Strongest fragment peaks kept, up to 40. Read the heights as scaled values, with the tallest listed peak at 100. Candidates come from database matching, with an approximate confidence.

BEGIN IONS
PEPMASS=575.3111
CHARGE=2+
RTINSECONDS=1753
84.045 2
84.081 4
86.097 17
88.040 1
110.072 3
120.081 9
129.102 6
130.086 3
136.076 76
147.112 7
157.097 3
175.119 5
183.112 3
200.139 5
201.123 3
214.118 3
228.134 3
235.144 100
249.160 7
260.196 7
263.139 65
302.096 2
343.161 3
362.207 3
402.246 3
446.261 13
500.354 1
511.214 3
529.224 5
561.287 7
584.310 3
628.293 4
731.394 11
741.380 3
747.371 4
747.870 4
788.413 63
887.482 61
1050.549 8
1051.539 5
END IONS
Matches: {"VYVGGLDGEIK": "near certain, 99%"}
Theoretical neutral mass: 1148.6077 Da
Error: -0.1 ppm
Share of listed intensity explained: 87%
Backbone bonds with an ion: 8 of 10
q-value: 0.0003
Measured neutral mass: 1148.608 Da
Residues whose order the peaks leave open: G5-L6, G8-E9
Identified fragments: a2 235.144, imm(Y) 136.076, b2 263.139, y8 788.413, y9 887.482, imm(L/I) 86.097, y4 446.261, y7 731.394, y10 1050.549, y2 260.196, y5 561.287, y1 147.112, y1-H2O 129.102, imm(K-NH3) 84.081, y1-NH3 130.086, GGLD internal 343.161, b3 362.207, GGL internal 228.134, VGG internal 214.118, VG internal 157.097, DGE internal 302.096, imm(E-H2O) 84.045, imm(D) 88.040

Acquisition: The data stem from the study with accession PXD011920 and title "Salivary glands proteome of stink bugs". Comparative proteomics of salivary glands from two phytophagous stink bugs, the invasive brown marmorated stink bug and the native southern green stink bug, to characterise salivary proteins potentially involved in plant-insect interactions. Salivary glands were dissected from mature females of each species and analysed by LC-MS/MS. Sample conditions: material: salivary glands (mature females); extract: soluble protein, trypsin digest. Cleaved with trypsin. What were the spectra measured on? Q Exactive Plus.